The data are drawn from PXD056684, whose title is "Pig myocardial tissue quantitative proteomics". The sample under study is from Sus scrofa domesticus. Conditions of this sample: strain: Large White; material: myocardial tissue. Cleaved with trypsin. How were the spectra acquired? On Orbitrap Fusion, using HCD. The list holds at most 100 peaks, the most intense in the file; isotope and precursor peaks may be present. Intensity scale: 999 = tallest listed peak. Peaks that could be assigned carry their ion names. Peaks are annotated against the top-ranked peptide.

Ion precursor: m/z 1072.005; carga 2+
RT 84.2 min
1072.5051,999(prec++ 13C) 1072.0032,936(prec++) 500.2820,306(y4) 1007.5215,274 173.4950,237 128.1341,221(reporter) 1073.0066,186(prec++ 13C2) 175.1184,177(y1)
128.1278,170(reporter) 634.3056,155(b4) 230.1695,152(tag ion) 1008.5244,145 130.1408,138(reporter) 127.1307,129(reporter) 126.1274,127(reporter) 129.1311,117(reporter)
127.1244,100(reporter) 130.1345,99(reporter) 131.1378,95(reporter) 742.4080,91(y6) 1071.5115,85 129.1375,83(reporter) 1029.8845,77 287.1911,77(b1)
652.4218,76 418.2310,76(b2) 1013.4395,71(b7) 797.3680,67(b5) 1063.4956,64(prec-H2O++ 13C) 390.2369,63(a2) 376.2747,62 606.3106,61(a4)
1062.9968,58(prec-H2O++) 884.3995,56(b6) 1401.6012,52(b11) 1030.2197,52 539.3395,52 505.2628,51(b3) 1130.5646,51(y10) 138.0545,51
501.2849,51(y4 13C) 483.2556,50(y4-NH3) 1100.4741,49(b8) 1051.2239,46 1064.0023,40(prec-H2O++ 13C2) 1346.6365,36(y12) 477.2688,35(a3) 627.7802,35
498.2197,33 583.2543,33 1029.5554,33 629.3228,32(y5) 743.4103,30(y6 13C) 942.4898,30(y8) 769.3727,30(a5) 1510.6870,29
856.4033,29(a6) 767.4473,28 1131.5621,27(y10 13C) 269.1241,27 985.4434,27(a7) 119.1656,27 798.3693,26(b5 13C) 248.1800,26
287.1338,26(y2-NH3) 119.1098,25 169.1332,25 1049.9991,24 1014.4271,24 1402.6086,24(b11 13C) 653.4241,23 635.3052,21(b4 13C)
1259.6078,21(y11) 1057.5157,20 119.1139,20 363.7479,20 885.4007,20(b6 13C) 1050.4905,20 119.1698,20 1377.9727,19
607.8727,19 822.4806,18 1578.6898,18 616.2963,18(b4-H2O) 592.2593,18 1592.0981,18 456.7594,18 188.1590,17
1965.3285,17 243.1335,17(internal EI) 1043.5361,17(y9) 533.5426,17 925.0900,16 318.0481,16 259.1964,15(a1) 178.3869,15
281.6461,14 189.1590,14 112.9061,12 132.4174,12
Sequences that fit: {"(+229.16)-GMSEYSESTAEIEPVER": 0.99}
Elemental formula: C87[13C]4H144N21[15N]O35S; Theoretical neutral mass: 2141.9990 Da; Intensity explained: 75%; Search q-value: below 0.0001; Measured neutral mass: 2141.995 Da; Stretches of unproven order: A10-E11, P14-E16